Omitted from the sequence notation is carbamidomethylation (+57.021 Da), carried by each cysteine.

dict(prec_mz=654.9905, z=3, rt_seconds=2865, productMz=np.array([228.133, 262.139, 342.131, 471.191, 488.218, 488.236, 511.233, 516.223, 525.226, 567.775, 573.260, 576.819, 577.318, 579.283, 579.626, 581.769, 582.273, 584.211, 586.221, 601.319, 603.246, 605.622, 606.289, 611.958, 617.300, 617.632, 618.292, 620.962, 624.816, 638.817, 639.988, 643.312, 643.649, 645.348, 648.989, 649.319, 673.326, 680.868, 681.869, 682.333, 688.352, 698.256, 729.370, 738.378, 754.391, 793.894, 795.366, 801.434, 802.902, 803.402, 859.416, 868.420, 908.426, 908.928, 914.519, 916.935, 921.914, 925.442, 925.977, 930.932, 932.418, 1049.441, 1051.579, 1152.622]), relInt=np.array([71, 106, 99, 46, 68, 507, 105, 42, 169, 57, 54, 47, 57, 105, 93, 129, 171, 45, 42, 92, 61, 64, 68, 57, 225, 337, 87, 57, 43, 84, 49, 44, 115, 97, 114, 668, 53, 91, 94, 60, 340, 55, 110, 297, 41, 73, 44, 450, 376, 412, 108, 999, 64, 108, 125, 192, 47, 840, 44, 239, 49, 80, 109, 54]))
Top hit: INMEDAHTHILSLPEDK, near certain
Modified residues: none | Calculated mass: 1961.9517 Da | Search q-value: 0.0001 | Precursor neutral mass: 1961.950 Da | Order taken from the database: P14-E15
Fragment ions: y2 = 262.139, y4 = 488.236, y5 = 601.319, y6 = 688.352, y7 = 801.434, y8 = 914.519, y9 = 1051.579, y10 = 1152.622, y10++ = 576.819, y11++ = 645.348, y12++ = 680.868, y14++ = 802.902, y15++ = 868.420, y15+++ = 579.283, y16++ = 925.442, y16+++ = 617.300, b2 = 228.133, b4 = 488.218, b5 = 603.246, b9 = 1049.441, b9++ = 525.226, b10++ = 581.769, b13++ = 738.378, b16++ = 908.928, y14-H2O++ = 793.894, y15-H2O++ = 859.416, y16-NH3++ = 916.935, b4-NH3 = 471.191, b5-NH3 = 586.221, b9-H2O++ = 516.223, b10-NH3++ = 573.260, b13-H2O++ = 729.370, parent-H2O+++ = 648.989, parent-NH3+++ = 649.319, internal PED = 342.131, y10++ isotope = 577.318, b10++ isotope = 582.273, y16+++ isotope = 617.632, y14++ isotope = 803.402

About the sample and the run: The specimen is from Adineta vaga. Recorded for this sample: material: whole animal soluble protein extract. Cleavage enzyme: trypsin. Data acquired on timsTOF Pro.